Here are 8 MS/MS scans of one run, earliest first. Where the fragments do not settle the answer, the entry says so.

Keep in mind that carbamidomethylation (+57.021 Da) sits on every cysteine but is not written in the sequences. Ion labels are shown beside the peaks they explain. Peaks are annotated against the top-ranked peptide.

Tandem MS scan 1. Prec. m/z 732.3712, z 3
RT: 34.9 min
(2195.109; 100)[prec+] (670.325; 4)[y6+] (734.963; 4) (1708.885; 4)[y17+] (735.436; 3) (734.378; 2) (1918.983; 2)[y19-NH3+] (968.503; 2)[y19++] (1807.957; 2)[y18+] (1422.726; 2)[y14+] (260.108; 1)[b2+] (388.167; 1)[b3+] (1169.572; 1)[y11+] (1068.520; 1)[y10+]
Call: VCQVTGKGPVTGNNISHANNK [good]

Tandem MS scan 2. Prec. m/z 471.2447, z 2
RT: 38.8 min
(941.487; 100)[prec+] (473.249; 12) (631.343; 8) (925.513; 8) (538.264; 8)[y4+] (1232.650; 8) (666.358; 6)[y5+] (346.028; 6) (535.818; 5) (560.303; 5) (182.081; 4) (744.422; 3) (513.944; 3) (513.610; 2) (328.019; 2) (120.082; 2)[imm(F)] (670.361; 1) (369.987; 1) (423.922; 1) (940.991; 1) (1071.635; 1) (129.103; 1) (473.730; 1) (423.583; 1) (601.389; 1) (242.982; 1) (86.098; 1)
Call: AGFKEFSR [good]

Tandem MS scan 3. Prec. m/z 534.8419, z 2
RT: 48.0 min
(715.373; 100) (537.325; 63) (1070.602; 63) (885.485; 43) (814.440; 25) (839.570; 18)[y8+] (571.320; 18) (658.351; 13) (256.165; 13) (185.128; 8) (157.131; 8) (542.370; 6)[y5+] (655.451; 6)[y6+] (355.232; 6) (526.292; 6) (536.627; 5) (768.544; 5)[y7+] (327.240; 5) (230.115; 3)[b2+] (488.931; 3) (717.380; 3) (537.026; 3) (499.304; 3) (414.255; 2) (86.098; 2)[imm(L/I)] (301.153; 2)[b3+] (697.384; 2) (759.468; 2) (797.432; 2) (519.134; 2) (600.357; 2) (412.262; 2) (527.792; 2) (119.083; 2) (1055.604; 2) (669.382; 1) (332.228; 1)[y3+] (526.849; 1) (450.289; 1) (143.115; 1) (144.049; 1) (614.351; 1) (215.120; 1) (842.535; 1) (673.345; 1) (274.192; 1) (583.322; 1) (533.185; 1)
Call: TQAILPLKGK [good]
Further peaks fit a co-eluting peptide: ALAVGSPAEVR/2 at m/z 535.30, with b2+ 185.128, b3+ 256.165, y5+ 571.320, y6+ 658.351, y7+ 715.373, y8+ 814.440, y9+ 885.485

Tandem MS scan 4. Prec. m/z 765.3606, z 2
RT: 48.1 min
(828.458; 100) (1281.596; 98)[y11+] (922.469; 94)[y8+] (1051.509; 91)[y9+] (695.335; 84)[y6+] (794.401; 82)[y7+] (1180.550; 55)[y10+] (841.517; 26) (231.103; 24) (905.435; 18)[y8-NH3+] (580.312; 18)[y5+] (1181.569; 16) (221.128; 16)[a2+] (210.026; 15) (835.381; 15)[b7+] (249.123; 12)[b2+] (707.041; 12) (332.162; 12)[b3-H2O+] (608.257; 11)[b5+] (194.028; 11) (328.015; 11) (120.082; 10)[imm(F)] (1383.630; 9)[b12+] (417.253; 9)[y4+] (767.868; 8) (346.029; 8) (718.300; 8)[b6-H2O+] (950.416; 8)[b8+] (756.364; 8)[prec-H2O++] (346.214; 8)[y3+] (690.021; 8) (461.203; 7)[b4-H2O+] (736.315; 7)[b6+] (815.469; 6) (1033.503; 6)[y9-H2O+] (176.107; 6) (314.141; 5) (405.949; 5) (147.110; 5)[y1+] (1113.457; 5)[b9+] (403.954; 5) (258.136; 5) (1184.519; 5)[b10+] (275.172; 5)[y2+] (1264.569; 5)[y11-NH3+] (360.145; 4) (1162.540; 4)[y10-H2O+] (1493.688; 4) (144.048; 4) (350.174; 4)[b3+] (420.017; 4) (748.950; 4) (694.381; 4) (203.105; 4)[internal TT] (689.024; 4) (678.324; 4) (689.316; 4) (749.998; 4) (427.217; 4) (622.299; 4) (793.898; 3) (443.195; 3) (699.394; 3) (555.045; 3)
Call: FTTEEQVDYAAQK [firm]

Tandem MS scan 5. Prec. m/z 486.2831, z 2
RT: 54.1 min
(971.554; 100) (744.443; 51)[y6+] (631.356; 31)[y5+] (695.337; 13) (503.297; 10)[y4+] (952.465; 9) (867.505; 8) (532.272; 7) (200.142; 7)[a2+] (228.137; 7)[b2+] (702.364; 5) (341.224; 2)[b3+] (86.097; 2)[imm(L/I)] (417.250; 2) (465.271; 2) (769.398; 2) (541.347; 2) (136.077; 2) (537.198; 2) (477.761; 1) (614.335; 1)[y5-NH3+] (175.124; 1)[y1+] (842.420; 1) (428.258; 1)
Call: NLLQTNIR [good]

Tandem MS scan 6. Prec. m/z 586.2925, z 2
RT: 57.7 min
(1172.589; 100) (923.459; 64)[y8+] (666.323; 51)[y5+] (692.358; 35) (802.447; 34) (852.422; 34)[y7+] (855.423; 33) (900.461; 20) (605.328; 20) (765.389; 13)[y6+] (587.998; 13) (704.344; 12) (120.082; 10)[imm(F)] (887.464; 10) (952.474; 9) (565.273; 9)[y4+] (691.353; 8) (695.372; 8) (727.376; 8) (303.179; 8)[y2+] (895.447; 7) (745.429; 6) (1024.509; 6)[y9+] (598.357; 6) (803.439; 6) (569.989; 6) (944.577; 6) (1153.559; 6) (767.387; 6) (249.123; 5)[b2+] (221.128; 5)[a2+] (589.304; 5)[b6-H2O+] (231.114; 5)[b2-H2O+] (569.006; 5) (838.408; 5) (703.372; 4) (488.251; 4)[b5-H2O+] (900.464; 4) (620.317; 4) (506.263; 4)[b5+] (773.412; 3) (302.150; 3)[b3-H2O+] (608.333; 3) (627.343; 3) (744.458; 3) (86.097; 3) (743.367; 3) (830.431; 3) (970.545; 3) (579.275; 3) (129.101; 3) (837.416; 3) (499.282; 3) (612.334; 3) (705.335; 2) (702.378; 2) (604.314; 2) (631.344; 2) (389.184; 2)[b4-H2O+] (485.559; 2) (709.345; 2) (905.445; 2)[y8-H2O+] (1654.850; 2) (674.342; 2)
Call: FTASVTFDQR [firm]
Further peaks fit a co-eluting peptide: VGDKVVFGPYSGSNTVK/3 at m/z 585.31, with b6+ 598.357, y6+ 605.328, y7+ 692.358, b7+ 745.429, b8+ 802.447, y8+ 855.423, y9+ 952.474, y16+ 1654.850

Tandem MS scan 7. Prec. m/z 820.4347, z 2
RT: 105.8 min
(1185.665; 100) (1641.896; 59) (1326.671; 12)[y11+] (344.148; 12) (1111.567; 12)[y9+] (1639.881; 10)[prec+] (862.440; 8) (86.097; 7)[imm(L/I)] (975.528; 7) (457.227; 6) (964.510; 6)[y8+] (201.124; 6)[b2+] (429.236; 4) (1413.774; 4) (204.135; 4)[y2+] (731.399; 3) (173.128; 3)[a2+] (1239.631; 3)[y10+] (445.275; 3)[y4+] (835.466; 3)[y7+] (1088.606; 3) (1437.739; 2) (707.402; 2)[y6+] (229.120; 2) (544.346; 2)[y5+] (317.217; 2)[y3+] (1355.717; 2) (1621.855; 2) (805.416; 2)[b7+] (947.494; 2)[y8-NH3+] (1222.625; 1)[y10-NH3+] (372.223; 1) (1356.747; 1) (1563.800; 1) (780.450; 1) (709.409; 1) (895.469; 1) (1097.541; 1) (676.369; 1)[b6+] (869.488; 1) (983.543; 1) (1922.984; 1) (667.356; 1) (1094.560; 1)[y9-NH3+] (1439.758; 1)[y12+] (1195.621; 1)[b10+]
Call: SLLSQFEQYVQLGK [firm]

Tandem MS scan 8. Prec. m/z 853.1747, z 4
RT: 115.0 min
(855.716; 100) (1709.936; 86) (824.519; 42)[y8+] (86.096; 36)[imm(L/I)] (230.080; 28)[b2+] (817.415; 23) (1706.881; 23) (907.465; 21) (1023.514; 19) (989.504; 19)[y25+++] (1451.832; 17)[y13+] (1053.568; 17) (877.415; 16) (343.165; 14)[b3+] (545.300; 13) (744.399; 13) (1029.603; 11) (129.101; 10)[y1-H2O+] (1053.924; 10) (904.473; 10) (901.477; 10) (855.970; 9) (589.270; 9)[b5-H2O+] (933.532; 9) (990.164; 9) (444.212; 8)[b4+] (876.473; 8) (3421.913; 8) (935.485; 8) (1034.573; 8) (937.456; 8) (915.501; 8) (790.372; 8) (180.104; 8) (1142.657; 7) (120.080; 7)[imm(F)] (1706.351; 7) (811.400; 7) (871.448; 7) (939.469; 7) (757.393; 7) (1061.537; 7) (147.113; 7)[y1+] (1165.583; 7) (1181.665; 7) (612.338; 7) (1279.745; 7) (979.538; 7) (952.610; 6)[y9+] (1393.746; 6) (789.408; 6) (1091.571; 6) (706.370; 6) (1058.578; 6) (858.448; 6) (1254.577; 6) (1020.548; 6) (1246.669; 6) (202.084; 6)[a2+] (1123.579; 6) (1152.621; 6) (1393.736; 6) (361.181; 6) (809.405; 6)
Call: NDLTYAENFLHM[Oxidation]MFNTPCEIKPISPVLAK [tentative]; NDLTYAENFLHMM[Oxidation]FNTPCEIKPISPVLAK [tentative]
The peaks do not settle the modification site.

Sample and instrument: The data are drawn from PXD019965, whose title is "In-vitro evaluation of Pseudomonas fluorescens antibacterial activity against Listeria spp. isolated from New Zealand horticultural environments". Sample origin: Pseudomonas fluorescens. Experimental condition: material: cells; medium: BHI broth; time: 24 h growth; extract: whole-cell lysate, tryptic digest. Proteolysis: trypsin. The peptides were measured on TripleTOF 6600.